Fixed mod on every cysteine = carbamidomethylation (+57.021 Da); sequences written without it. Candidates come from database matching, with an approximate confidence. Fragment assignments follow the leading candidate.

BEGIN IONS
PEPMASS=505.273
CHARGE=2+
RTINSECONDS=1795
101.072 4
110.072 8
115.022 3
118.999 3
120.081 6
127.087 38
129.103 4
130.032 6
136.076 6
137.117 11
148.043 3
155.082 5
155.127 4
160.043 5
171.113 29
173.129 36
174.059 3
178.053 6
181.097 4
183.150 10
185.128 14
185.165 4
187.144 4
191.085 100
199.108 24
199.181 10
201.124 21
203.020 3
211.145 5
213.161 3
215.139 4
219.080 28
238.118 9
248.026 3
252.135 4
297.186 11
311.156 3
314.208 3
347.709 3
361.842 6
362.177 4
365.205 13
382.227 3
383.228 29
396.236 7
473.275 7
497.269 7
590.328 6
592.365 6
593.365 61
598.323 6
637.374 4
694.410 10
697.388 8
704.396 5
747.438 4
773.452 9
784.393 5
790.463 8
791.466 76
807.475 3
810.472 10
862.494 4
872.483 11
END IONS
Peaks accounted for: 155.082 (b2-CH4SO) | 171.113 (PT-CO internal) | 181.097 (PT-H2O internal) | 183.150 (PI-CO internal) | 185.128 (y1) | 191.085 (a2) | 199.108 (PT internal) | 211.145 (PI internal) | 219.080 (b2) | 252.135 (b3-CH4SO) | 297.186 (y5++) | 347.709 (y6++) | 383.228 (y3) | 396.236 (y7++) | 473.275 (prec-CH4SO++) | 593.365 (y5) | 694.410 (y6) | 773.452 (y7-H2O) | 791.466 (y7)
Match: M[Oxidation]APTPIPTR[Label:13C(6)15N(4)]
Confidence in the match: 0.99
Close rivals: nothing close
Modified residues: oxidation on M1 and a heavy SILAC label on R9; Calculated mass: 1008.5302 Da; Bond coverage: 5 of 8; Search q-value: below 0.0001; Protein match: Drebrin (DBN1, Q16643); Measured neutral mass: 1008.531 Da; Residues the ladder does not order: M1-A2, P5-I6, P7-T8

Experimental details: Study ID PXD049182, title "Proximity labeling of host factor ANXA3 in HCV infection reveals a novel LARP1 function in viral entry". Recorded for this sample: organism: Homo sapiens; hepatitis C virus; strain: Huh7.5; material: cell lysate streptavidin pull-down; extract: biotinylated proteins, streptavidin enrichment, in-gel trypsin digest. Peptides were produced with trypsin as the protease. Acquisition details: instrument Q Exactive, fragmentation HCD.